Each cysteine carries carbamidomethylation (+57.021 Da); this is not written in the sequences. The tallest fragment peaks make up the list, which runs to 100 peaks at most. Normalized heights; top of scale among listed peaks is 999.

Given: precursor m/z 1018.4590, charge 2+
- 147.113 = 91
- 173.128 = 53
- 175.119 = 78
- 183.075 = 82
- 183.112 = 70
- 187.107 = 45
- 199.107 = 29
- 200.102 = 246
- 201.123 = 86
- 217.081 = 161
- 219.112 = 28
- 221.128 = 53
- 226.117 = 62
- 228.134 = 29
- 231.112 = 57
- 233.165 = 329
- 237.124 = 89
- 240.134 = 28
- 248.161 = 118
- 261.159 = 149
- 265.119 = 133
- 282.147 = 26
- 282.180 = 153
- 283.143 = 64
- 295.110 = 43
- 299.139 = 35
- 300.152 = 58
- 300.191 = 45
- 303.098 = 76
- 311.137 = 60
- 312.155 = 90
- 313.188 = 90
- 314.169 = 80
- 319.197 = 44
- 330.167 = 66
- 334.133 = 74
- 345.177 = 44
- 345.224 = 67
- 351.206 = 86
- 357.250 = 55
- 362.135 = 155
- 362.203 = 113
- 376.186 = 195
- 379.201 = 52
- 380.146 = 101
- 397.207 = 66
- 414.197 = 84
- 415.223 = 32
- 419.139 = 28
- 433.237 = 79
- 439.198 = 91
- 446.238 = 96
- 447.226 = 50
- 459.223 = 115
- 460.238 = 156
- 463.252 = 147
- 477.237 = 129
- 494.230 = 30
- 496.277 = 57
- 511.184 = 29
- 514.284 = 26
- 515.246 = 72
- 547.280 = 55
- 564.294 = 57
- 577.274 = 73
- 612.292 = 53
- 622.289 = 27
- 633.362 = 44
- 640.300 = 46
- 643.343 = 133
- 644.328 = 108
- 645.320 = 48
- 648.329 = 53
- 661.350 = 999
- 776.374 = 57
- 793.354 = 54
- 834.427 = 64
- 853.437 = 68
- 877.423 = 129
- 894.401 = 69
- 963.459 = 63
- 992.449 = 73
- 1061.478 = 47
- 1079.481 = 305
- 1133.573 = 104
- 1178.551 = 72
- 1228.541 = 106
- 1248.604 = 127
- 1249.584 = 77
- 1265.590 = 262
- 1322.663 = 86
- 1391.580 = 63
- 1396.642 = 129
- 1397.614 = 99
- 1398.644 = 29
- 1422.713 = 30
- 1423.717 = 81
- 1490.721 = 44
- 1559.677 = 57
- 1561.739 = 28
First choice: FLDTYMSVSDTDPTTNTK - 99%
Modifications: none
Chemical formula: C87H134N20O34S
Precursor error: -2.8 ppm
Bond coverage: 16 of 17
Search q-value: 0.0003
Marked peaks: {"y1": 147.113, "int(SV)": 187.107, "int(PT)": 199.107, "int(DT)": 217.081, "a2": 233.165, "int(TY-CO)": 237.124, "y2": 248.161, "b2": 261.159, "int(TY)": 265.119, "int(PTT-H2O)": 282.147, "int(YM)": 295.110, "int(PTT)": 300.152, "int(LDT-H2O)": 312.155, "int(LDT)": 330.167, "y3-NH3": 345.177, "int(DTY-H2O)": 362.135, "y3": 362.203, "b3": 376.186, "int(DTY)": 380.146, "int(PTTN)": 414.197, "int(SDTD)": 419.139, "b4-H2O": 459.223, "y4": 463.252, "b4": 477.237, "int(DTYM)": 511.184, "int(PTTNT)": 515.246, "y5-NH3": 547.280, "y5": 564.294, "b5-H2O": 622.289, "b5": 640.300, "y6-H2O": 643.343, "y6-NH3": 644.328, "y6": 661.350, "y7": 776.374, "y8": 877.423, "y9": 992.449, "y10-H2O": 1061.478, "y10": 1079.481, "y11": 1178.551, "y12": 1265.590, "y13": 1396.642, "y14": 1559.677}

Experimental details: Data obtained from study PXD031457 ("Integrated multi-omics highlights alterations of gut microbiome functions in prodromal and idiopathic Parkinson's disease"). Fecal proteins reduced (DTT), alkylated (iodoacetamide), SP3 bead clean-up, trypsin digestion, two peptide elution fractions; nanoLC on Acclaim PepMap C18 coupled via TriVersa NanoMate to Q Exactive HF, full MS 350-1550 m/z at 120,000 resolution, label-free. Conditions of this sample: organism: human gut metagenome; material: feces. Digestion was done with trypsin. The mass spectrometer used for acquisition was Q Exactive HF.